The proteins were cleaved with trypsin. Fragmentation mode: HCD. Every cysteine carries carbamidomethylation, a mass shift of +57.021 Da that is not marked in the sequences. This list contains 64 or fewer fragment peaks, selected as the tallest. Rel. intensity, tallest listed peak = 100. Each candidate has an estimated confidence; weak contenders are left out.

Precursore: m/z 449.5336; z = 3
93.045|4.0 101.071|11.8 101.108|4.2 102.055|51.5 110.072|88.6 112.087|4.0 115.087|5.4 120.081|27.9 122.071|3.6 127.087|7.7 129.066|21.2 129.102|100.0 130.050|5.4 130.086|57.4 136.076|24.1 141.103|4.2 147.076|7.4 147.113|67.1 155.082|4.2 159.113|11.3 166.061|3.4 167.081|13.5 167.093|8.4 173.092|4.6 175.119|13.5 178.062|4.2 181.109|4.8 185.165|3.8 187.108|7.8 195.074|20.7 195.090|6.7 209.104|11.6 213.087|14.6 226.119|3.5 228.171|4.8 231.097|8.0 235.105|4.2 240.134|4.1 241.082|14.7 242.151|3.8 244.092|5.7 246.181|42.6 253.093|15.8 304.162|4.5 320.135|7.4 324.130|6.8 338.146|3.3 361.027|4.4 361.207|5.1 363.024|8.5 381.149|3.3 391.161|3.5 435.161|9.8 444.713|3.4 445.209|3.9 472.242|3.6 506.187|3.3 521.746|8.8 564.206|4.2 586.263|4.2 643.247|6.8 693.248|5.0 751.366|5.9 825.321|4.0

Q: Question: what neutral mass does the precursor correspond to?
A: 1345.579 Da [(m/z − 1.00728) × 3].

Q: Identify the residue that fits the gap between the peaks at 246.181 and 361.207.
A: The two peaks differ by 115.026; this matches aspartate (D), residue mass 115.027.

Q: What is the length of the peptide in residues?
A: Its length is 11 residues.

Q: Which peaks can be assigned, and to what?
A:
147.113	y1
246.181	y2
361.207	y3
181.109	y3++
751.366	y6
444.713	y7++
129.102	y1-H2O
130.086	y1-NH3
228.171	y2-H2O
472.242	y4-NH3
241.082	b2-H2O
693.248	b6-H2O
102.055	a1
231.097	a2
209.104	internal AH
244.092	internal QD
253.093	internal HD
320.135	internal EAH-H2O
324.130	internal AHD
338.146	internal EAH
391.161	internal DFQ
506.187	internal DFQD
101.071	immonium Q
101.108	immonium K
110.072	immonium H
120.081	immonium F

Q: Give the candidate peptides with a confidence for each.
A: EEEAHDFQDVK, firm, 99%

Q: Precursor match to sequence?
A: m/z calculated: 449.5335. Resulting error: +0.3 ppm.

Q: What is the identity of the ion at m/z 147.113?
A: m/z 147.113 is assigned as y1, that is, the last residue (K), charge 1+.

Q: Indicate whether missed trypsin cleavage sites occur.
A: None were missed.